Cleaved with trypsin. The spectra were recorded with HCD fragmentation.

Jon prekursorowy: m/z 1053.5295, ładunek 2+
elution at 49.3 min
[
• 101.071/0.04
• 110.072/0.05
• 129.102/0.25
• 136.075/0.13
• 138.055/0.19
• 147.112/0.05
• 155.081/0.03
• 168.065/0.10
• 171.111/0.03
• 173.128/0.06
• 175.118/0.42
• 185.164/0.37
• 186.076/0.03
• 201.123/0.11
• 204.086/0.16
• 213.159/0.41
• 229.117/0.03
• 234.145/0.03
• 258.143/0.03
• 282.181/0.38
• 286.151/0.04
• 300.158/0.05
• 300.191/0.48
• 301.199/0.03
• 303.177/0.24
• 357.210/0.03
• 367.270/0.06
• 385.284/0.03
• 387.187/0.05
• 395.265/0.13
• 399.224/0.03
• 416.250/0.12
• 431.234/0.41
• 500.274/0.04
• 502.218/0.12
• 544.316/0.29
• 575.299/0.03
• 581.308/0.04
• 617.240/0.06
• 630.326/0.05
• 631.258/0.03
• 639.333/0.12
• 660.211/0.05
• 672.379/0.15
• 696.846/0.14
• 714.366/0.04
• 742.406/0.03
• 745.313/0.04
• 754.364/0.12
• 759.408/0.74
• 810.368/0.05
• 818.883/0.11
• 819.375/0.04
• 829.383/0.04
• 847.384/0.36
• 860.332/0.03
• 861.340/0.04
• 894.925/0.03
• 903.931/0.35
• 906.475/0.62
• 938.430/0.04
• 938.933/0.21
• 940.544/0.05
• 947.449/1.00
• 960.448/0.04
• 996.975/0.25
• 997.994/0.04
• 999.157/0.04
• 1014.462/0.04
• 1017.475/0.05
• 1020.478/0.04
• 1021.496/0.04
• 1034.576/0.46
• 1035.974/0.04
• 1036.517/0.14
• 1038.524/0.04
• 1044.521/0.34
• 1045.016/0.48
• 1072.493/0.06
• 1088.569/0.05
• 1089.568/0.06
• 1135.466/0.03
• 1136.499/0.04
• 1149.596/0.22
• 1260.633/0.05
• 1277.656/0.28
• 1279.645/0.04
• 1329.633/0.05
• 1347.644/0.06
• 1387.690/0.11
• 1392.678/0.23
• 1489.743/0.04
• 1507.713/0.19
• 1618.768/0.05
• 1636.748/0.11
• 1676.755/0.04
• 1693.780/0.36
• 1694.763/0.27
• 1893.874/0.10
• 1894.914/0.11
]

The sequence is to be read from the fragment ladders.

Converting the precursor at m/z 1053.5295 (2+) to neutral mass gives 2105.044 Da.

y ladder, starting at 19.018 for water plus a proton, read from the C-terminus:
y1 175.118: +156.100 = R
y2 303.177: +128.059 = Q
y3 431.234: +128.057 = Q
y4 544.316: +113.082 = L/I
y5 672.379: +128.063 = Q
y6 759.408: +87.029 = S
y7 906.475: +147.067 = F
y8 1034.576: +128.101 = K
y9 1149.596: +115.020 = D
y10 1277.656: +128.060 = Q
y11 1392.678: +115.022 = D
y12 1507.713: +115.035 = D
y13 1636.748: +129.035 = E
y14 1693.780: +57.032 = G
What is left from the last y ion to MH+: 412.27 = a gap, not read here

b ladder, starting at 1.007 for a proton, read from the N-terminus:
b2 213.159: +212.152 = a gap that could be L/I + V
b3 300.191: +87.032 = S
b? 714.366: +414.175 = a gap, not read here
b? 829.383: +115.017 = D
b? 1347.644: +518.261 = a gap, not read here

b 300.191 plus y 1693.780 differs from the neutral mass plus two protons by 113.09 = L/I

Result: <212.152>SLGEDDQDKFSQLQQR, incomplete where a mass is shown. Any L could be I.

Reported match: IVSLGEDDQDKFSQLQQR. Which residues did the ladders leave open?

Gap 212.152 -> IV (212.152)
The whole peptide comes to 2105.039 Da, against 2105.044 measured.

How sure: almost certain, 99%
Peaks accounted for:
- 175.118: y1
- 303.177: y2
- 431.234: y3
- 544.316: y4
- 672.379: y5
- 759.408: y6
- 906.475: y7
- 1034.576: y8
- 1149.596: y9
- 575.299: y9^2
- 1277.656: y10
- 639.333: y10^2
- 1392.678: y11
- 696.846: y11^2
- 1507.713: y12
- 754.364: y12^2
- 1636.748: y13
- 818.883: y13^2
- 1693.780: y14
- 847.384: y14^2
- 903.931: y15^2
- 1893.874: y16
- 947.449: y16^2
- 996.975: y17^2
- 213.159: b2
- 300.191: b3
- 714.366: b7
- 829.383: b8
- 1072.493: b10
- 1347.644: b12
- 286.151: y2-NH3
- 1260.633: y10-NH3
- 630.326: y10-H2O^2
- 810.368: y13-NH3^2
- 1676.755: y14-NH3
- 894.925: y15-H2O^2
- 938.430: y16-H2O^2
- 938.933: y16-NH3^2
- 282.181: b3-H2O
- 395.265: b4-H2O
- 1329.633: b12-H2O
- 185.164: a2
- 1044.521: p-H2O^2
- 1045.016: p-NH3^2
- 171.111: LG internal
- 173.128: SL-CO internal
- 201.123: SL internal
- 258.143: SLG internal
- 357.210: VSLG internal
- 387.187: SLGE internal
- 101.071: Q immonium